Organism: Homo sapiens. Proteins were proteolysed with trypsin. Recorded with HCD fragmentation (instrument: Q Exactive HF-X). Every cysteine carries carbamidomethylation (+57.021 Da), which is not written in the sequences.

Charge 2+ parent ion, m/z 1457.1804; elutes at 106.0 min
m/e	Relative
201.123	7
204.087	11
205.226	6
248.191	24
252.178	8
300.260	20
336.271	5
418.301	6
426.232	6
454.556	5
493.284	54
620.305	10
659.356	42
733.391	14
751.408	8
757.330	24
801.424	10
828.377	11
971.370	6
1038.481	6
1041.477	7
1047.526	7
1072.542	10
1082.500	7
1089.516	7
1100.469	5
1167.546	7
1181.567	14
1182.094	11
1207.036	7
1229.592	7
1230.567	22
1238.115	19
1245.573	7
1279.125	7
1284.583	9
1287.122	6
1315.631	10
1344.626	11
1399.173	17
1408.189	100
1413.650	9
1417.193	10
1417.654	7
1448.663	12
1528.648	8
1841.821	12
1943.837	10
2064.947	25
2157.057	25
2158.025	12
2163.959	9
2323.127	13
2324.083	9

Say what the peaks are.
  201.123 int(SL)
  252.178 y_2
  493.284 y_5
  620.305 b_7-18
  659.356 y_7-98
  733.391 b_8-18
  751.408 b_8
  757.330 y_7
  801.424 y_9-98
  828.377 y_8
  1041.477 y_11
  1072.542 b_11
  1089.516 y_22-98(2+)
  1181.567 y_24-98(2+)
  1230.567 y_24(2+)
  1238.115 y_25-98(2+)
  1284.583 y_13
  1287.122 y_25(2+)
  1315.631 y_14-98
  1344.626 y_26(2+)
  1408.189 precursor-98(2+)
  1413.650 y_14
  1448.663 precursor-17(2+)
  1528.648 y_15
  1841.821 y_18
  2064.947 y_21-98
  2157.057 b_22
  2323.127 b_24-98

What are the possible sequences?
AGPDLPSLPSHALEDEGWAAAAPS[Phospho]PGSAR[Label:13C(6)] [98%]

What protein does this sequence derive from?
Cdc42 effector protein 4 (CDC42EP4, Q9H3Q1), residues 269 to 297.

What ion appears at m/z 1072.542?
The peak at m/z 1072.542 is assigned to b_11, which represents the first 11 residues (AGPDLPSLPSH), charge 1+.

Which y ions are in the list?
y2, y5, y7, y8, y11, y13, y14, y15, y18, y24, y25 and y26.

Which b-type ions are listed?
b8, b11 and b22.